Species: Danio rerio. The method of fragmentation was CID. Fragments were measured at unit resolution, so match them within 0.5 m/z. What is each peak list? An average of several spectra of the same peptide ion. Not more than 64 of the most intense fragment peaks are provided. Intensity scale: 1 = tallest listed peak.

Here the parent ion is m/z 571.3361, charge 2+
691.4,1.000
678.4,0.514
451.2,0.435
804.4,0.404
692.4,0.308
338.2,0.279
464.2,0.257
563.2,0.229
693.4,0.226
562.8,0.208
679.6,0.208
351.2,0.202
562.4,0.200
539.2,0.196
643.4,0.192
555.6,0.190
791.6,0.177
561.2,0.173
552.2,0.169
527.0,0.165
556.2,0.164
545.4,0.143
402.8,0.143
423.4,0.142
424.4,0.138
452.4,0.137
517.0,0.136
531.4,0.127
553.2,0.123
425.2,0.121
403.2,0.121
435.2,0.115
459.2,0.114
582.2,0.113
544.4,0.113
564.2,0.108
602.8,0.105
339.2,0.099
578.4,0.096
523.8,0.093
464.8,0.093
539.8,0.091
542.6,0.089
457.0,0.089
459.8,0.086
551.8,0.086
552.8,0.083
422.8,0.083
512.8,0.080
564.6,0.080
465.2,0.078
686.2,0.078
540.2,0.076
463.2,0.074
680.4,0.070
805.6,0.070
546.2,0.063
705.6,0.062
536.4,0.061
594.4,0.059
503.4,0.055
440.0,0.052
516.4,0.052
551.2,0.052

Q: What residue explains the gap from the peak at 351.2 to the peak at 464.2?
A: The gap comes to 113.0. The residue that fits is leucine or isoleucine (L/I), residue mass 113.1.

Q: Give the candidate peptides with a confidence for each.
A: Q[Gln->pyro-Glu]LIINLLGM[Oxidation]K (prob. 0.90)

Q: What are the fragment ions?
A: y6+ (691.4), b6+ (678.4), b4+ (451.2), y7+ (804.4), y6+ isotope (692.4), b3+ (338.2), y4+ (464.2), b6+ isotope (679.6), y3+ (351.2), prec-H2O++ (562.4), b4+ isotope (452.4), y7+ isotope (805.6)

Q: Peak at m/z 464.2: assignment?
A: The peak at m/z 464.2 is the ion y4+, which here means the last 4 residues (LGMK), charge 1+.

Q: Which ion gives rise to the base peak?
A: m/z 691.4: y6+, the last 6 residues (NLLGMK), charge 1+.